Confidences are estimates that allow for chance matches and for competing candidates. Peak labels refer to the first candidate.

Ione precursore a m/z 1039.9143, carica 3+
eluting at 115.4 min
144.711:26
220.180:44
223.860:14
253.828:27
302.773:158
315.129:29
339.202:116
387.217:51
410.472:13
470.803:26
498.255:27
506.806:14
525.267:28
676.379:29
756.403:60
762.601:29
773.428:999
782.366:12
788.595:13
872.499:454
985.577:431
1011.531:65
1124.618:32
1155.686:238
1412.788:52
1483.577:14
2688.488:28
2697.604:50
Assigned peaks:
mz,ion
676.38,y6
773.43,y7
387.22,y7 2+
872.50,y8
985.58,y9
1155.69,y11
1412.79,y14
1011.53,b10
1124.62,b11
756.40,y7-NH3
315.13,internal QGE
339.20,internal PIQ
498.26,internal PETVA
525.27,internal PIQGE
Interpretation: Q[Deamidated]AITPETVAVLLEPIQGEAGIIVPPAGYLR as its M+1 isotope
Probability: 85%
Close rivals: another sequence or form 15%
Matched intensity: 85%
Neutral mass: 3116.721 Da (M+1 peak)

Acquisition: The sample: organism: Homo sapiens (ancient); material: dental calculus; extract: demineralized, SP3 protein extraction. Digest: trypsin. Tandem mass spectra were obtained on Q Exactive.